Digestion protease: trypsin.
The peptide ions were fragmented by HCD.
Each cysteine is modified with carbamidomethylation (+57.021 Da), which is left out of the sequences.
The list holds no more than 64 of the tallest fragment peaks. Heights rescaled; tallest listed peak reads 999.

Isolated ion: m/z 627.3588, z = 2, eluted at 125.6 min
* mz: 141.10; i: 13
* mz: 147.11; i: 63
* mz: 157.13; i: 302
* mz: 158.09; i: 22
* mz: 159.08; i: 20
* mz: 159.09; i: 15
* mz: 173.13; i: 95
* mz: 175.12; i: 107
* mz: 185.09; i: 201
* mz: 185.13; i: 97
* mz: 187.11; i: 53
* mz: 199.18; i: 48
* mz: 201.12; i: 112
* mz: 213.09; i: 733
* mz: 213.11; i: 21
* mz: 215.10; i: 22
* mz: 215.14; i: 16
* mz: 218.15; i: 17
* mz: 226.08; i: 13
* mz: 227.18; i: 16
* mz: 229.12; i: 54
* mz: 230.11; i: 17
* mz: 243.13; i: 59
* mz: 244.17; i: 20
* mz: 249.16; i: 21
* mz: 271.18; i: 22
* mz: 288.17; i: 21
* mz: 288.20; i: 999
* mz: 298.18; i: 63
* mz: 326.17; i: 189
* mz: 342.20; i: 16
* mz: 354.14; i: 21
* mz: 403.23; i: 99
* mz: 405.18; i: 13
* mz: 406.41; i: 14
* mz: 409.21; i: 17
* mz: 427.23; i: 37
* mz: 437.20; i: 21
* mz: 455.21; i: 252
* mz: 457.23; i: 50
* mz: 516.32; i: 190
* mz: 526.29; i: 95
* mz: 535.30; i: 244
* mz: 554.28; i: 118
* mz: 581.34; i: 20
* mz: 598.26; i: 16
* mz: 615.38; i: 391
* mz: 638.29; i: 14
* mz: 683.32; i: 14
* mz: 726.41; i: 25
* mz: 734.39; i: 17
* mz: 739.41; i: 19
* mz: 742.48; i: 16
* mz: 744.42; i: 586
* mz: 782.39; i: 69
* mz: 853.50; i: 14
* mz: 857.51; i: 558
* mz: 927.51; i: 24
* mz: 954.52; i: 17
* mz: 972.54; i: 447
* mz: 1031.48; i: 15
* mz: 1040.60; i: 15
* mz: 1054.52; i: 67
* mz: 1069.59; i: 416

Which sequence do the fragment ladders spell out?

Precursor m/z 627.3588, charge 2+, neutral mass 1252.703 Da.

y ions, from the C-terminus, starting at water plus a proton (19.018):
y1 175.12: +156.10 = R
y2 288.20: +113.08 = L/I
y3 403.23: +115.03 = D
y4 516.32: +113.09 = L/I
y5 615.38: +99.06 = V
y6 744.42: +129.04 = E
y7 857.51: +113.09 = L/I
y8 972.54: +115.03 = D
y9 1069.59: +97.05 = P
From the end of the y ladder to the whole peptide (MH+): 184.12 = maybe A + L/I; order not shown

Partial sequence: [184.12 Da]PDLEVLDLR. Mass does not tell L from I, so L stands for either.

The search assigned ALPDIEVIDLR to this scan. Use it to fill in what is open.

184.12 = AL (calculated 184.121)
Total: 1252.703 Da calculated, 1252.703 Da from the precursor.

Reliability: near certain
Annotation:
  157.13 a2
  158.09 y1-NH3
  175.12 y1
  185.09 internal PD-CO
  185.13 b2
  201.12 internal DI-CO
  213.09 internal PD
  215.14 internal IE-CO
  229.12 internal DI
  243.13 internal IE
  271.18 y2-NH3
  288.20 y2
  326.17 internal LPD
  342.20 internal IEV
  403.23 y3
  455.21 internal PDIE
  457.23 internal DIEV
  516.32 y4
  526.29 y9-H2O++
  535.30 y9++
  554.28 internal PDIEV
  615.38 y5
  726.41 y6-H2O
  744.42 y6
  857.51 y7
  954.52 y8-H2O
  972.54 y8
  1069.59 y9